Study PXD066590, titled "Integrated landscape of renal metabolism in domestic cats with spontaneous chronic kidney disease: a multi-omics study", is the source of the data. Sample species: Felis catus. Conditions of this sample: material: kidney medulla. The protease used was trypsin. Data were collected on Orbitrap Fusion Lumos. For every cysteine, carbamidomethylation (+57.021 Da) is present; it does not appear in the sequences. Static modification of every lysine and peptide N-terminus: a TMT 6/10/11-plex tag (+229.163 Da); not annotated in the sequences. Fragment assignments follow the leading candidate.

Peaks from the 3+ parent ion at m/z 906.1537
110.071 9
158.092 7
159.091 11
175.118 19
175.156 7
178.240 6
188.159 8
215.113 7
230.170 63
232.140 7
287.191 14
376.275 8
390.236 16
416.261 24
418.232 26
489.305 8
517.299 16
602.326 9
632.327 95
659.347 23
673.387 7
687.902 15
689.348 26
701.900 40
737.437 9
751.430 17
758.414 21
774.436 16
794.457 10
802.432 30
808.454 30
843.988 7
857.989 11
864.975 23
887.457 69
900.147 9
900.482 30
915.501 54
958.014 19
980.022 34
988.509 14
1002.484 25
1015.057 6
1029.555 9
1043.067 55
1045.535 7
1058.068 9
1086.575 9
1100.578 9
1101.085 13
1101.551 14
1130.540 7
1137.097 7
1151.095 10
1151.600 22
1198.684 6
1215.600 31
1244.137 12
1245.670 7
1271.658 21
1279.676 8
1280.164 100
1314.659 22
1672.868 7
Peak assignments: 175.118 [y1], 232.140 [y2], 416.261 [y4], 602.326 [y6], 659.347 [y7], 758.414 [y8], 887.457 [y9], 1002.484 [y10], 1101.551 [y11], 1215.600 [y12], 1314.659 [y13], 864.975 [y15++], 958.014 [y16++], 1043.067 [y18++], 1100.578 [y19++], 287.191 [b1], 418.232 [b2], 517.299 [b3], 632.327 [b4], 689.348 [b5], 802.432 [b6], 988.509 [b7], 1045.535 [b8], 701.900 [b9++], 751.430 [b10++], 808.454 [b11++], 857.989 [b12++], 915.501 [b13++], 980.022 [b14++], 1029.555 [b15++], 1058.068 [b16++], 1086.575 [b17++], 1151.095 [b18++], 158.092 [y1-NH3], 215.113 [y2-NH3], 390.236 [a2], 489.305 [a3], 774.436 [a6], 900.147 [prec-H2O+++], 900.482 [prec-NH3+++], 159.091 [imm. W], 230.170 [cleaved tag], 1101.085 [y19++ M+1], 1151.600 [b18++ M+1]
Best hit: GMVN[+0.9840]GLWGKVNVDEVGGEALGR, 0.99
Mods: deamidation on N4 | Molecular formula: C113[13C]8H196N30[15N]2O36S | Precursor error: -1.0 ppm | Source protein: Globin A1 (GLNA1, M3WVZ4) | Organism: Felis catus | Observed mass: 2715.439 Da